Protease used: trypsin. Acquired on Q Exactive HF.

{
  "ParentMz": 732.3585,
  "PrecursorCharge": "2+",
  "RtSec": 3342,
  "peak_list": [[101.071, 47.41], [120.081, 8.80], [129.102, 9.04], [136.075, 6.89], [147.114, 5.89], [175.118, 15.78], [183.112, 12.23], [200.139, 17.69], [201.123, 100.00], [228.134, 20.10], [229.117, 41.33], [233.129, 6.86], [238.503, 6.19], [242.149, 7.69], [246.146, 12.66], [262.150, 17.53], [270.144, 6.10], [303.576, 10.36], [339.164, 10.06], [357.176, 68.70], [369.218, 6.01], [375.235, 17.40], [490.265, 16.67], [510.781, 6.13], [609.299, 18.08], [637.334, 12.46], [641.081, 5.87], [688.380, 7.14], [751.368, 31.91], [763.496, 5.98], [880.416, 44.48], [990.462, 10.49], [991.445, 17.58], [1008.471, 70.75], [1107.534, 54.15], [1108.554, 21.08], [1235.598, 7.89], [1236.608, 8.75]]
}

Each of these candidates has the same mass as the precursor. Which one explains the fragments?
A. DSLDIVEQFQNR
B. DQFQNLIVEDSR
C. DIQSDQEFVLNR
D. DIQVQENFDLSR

The answer is D, DIQVQENFDLSR. Ion types: b and y; matched: 1 for A, 2 for B, 5 for C and 12 for D.

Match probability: 99%
Annotation:
101.07  Q immonium
120.08  F immonium
175.12  y1
200.14  int(QV-CO)
201.12  a2
228.13  int(QV)
229.12  b2
242.15  int(IQ)
262.15  y2
339.16  b3-H2O
357.18  b3
375.24  y3
490.27  y4
609.30  y10-H2O²⁺
637.33  y5
751.37  y6
880.42  y7
990.46  y8-H2O
991.45  y8-NH3
1008.47  y8
1107.53  y9
1235.60  y10
1236.61  y10+i